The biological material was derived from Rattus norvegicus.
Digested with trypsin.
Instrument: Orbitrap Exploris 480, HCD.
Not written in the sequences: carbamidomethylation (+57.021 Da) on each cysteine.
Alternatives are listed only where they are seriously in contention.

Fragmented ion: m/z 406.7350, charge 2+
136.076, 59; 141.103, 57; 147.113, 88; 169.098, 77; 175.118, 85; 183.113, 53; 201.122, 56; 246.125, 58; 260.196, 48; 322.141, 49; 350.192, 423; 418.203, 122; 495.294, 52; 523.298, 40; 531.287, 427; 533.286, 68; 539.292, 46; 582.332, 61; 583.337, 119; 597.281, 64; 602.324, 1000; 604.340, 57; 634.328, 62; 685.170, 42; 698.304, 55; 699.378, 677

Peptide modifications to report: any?
None.

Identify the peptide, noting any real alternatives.
IPALQDR
Confidence in the match: high, 95%

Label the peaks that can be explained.
m/z 141.103: PA-CO internal
m/z 169.098: PA internal
m/z 175.118: y1
m/z 350.192: y6^2
m/z 418.203: y3
m/z 531.287: y4
m/z 602.324: y5
m/z 699.378: y6

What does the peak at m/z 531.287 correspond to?
It is y4 at m/z 531.287: the last 4 residues (LQDR), charge 1+.

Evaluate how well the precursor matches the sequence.
Calculated m/z: 406.7349; error: +0.3 ppm.

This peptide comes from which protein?
SHC-transforming protein 3 (Shc3, O70143), residues 315 to 321; the same sequence is also encoded elsewhere (other genes: 1).

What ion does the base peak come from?
The peak at m/z 602.324 is y5: the last 5 residues (ALQDR), charge 1+.